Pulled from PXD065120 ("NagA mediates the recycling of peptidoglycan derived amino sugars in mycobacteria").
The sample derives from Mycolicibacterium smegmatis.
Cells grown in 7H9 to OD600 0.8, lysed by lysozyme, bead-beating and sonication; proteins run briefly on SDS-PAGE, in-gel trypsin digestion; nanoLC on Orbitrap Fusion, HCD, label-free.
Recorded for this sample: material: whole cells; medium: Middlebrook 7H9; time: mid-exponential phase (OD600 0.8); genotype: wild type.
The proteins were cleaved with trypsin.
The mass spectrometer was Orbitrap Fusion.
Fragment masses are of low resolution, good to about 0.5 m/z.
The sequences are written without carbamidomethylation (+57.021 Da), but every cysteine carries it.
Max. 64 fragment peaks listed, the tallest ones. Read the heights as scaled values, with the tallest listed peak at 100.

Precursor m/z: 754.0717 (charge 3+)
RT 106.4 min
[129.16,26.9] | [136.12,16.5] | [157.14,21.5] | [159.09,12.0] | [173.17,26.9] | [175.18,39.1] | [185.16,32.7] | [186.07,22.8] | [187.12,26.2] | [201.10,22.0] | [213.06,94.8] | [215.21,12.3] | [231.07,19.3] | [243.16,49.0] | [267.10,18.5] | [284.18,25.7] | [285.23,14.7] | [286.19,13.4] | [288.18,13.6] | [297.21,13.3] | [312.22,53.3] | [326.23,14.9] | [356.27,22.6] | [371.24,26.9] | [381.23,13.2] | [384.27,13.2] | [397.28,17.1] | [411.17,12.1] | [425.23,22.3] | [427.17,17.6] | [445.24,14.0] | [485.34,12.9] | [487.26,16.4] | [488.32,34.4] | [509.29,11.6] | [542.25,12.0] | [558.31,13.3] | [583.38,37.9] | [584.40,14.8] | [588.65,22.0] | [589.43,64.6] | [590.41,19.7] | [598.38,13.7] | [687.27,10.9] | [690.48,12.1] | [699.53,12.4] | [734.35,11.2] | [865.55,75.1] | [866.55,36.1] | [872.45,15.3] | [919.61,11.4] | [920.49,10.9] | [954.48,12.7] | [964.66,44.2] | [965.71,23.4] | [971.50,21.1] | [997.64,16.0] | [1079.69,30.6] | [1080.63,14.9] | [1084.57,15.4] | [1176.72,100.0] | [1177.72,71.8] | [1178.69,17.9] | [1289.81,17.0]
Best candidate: GGQLMAEQGVLPDVLYTSLLR
Probability correct: 99%
Next best: none
Elemental formula: C100H166N26O31S | Intensity explained: 51% | Backbone bonds with an ion: 15 of 20 | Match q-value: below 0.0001 | Species: Mycolicibacterium smegmatis | Neutral mass: 2259.193 Da | Stretches of unproven order: G1-Q3, Q8-G9, L15-Y16, S18-L19
What each peak is: 175.18 [y(1)], 288.18 [y(2)], 488.32 [y(4)], 589.43 [y(5)], 865.55 [y(7)], 964.66 [y(8)], 1079.69 [y(9)], 1176.72 [y(10)], 1289.81 [y(11)], 243.16 [b(3)], 356.27 [b(4)], 487.26 [b(5)], 558.31 [b(6)], 687.27 [b(7)], 872.45 [b(9)], 971.50 [b(10)], 1084.57 [b(11)], 157.14 [y(1)-H2O], 384.27 [y(3)-NH3], 215.21 [a(3)], 136.12 [imm. Y], 590.41 [y(5) isotope], 866.55 [y(7) isotope], 965.71 [y(8) isotope], 1080.63 [y(9) isotope], 1177.72 [y(10) isotope]